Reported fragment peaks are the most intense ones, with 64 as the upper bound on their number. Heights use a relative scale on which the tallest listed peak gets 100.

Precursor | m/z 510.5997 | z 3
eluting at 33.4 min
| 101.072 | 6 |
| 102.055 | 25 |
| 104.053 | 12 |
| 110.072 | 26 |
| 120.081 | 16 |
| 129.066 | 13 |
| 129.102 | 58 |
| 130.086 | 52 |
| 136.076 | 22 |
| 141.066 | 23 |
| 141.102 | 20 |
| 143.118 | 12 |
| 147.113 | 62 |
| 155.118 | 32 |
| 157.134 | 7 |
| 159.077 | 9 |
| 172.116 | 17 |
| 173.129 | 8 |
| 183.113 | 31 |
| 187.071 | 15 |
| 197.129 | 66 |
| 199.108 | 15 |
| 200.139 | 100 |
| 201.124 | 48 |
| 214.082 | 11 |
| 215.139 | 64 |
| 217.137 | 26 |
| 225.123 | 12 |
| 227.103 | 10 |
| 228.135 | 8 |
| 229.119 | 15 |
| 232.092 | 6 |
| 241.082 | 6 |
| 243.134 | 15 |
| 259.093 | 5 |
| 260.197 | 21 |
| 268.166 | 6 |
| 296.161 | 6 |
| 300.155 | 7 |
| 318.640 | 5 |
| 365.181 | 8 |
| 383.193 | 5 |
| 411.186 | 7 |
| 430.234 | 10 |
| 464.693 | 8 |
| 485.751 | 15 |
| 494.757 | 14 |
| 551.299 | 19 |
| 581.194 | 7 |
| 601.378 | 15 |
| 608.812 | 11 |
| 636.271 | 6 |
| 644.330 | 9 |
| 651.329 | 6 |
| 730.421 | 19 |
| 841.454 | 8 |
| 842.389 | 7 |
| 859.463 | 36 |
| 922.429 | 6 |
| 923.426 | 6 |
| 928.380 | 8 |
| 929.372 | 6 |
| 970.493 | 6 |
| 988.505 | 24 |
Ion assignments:
147.113  y_1
260.197  y_2
601.378  y_5
730.421  y_6
859.463  y_7
430.234  y_7++
988.505  y_8
494.757  y_8++
551.299  y_9++
608.812  y_10++
644.330  y_11++
243.134  b_2
129.102  y_1-H2O
130.086  y_1-NH3
841.454  y_7-H2O
970.493  y_8-H2O
485.751  y_8-H2O++
225.123  b_2-H2O
296.161  b_3-H2O
411.186  b_4-H2O
102.055  a_1
215.139  a_2
300.155  int LAD
Putative IDs:
  ELADLEEENRALK, probability 99%
Mods: none
Calculated mass: 1528.7733 Da
Error: +2.6 ppm
Intensity explained: 44%
Backbone bonds with an ion: 9 of 12
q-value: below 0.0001
Stretches of unproven order: E1-L2, N9-A11

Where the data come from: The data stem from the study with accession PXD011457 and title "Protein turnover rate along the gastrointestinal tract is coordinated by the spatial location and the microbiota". Material from Mus musculus was analysed. Epithelial cells were lysed in boiling SDS buffer, digested with LysC by FASP and fractionated by SAX into pH fractions. Mucus samples were prepared by FASP with guanidinium chloride. Analysis was by nanoLC-MS/MS on a Q Exactive. Sample conditions: fraction: SAX fraction pH 3. Frag. method: HCD.